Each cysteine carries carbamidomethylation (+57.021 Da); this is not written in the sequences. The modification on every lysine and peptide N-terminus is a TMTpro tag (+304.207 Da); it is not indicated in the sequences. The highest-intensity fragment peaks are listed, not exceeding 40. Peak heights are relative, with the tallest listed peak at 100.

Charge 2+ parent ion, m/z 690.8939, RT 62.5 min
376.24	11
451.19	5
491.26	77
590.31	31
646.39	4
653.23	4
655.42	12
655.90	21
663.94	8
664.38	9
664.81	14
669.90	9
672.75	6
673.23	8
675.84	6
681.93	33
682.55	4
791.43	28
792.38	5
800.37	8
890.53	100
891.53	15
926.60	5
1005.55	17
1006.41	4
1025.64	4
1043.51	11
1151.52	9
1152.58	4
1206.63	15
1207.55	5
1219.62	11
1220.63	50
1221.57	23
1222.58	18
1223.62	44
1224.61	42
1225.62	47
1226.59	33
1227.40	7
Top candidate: ADVPIGSVYR (firm, 99%)
Molecular formula: C56[13C]7H102N14[15N]2O18
Precursor mass error: -0.1 ppm
Precursor neutral mass: 1379.773 Da
Residues the ladder does not order: P4-I5, G6-V8
Fragment ions:
791.43  y7
890.53  y8
1005.55  y9
376.24  b1
491.26  b2
590.31  b3
800.37  b5
1043.51  b8
1206.63  b9
926.60  b7-H2O
1025.64  b8-H2O
681.93  p-H2O^2+
792.38  y7 13C
891.53  y8 13C
1006.41  y9 13C
1207.55  b9 13C

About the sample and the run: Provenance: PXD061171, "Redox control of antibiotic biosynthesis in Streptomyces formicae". Species of origin: Streptomyces formicae. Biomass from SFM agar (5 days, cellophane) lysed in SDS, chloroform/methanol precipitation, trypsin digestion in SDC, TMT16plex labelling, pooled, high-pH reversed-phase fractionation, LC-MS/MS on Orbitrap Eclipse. Sample details: material: whole-cell biomass; medium: SFM agar; time: 5 days growth. The peptides result from digestion with trypsin. Acquisition details: instrument Orbitrap Eclipse, fragmentation CID. The fragment scans are low resolution (about ±0.5 m/z).